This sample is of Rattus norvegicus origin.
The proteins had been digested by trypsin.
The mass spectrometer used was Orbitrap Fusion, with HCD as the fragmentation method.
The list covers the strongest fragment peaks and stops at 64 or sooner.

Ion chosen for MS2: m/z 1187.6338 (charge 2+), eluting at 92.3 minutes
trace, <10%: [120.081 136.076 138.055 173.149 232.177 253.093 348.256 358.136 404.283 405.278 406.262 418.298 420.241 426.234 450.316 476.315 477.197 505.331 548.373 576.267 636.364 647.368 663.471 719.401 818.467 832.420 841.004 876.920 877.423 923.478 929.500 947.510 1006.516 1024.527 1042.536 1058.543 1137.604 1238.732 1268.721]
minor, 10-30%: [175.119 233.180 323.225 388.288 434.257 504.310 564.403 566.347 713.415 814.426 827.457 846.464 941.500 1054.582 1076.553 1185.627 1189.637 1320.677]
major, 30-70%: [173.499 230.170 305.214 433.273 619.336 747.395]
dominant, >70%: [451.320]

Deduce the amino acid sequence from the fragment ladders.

With m/z 1187.6338 and charge 2+, the precursor has a neutral mass of 2373.253 Da.

Here is the y series, read from the C-terminus and starting from water plus a proton (19.018):
y1 451.320: +432.302 = K(+304.21)
y2 566.347: +115.027 = D
y3 713.415: +147.068 = F
y4 827.457: +114.042 = N
y5 941.500: +114.043 = N
y6 1054.582: +113.082 = L/I
y7 1185.627: +131.045 = M
Between the last y ion and the whole peptide (MH+): 1188.63 = a stretch that the mass alone does not identify

b ladder, starting at 1.007 for a proton, read from the N-terminus:
b1 433.273: +432.266 = Q with the terminal +304.21
b2 504.310: +71.037 = A
b3 619.336: +115.026 = D
b4 747.395: +128.059 = Q
b5 846.464: +99.069 = V
b6 947.510: +101.046 = T
b7 1076.553: +129.043 = E
b8 1189.637: +113.084 = L/I
b9 1320.677: +131.040 = M

We match the spectrum to (+304.21)-QADQVTEIMLNNFDK(+304.21), calculated mass 2373.250 Da. The ladders do not distinguish L from I.

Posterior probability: 99%
Peak annotations: [(120.081, "Imm-F"), (305.214, "cleaved tag"), (405.278, "a1"), (433.273, "b1"), (451.320, "y1"), (476.315, "a2"), (504.310, "b2"), (566.347, "y2"), (619.336, "b3"), (713.415, "y3"), (719.401, "a4"), (747.395, "b4"), (818.467, "a5"), (827.457, "y4"), (846.464, "b5"), (929.500, "b6-H2O"), (941.500, "y5"), (947.510, "b6"), (1054.582, "y6"), (1058.543, "b7-H2O"), (1076.553, "b7"), (1185.627, "y7"), (1189.637, "b8"), (1320.677, "b9")]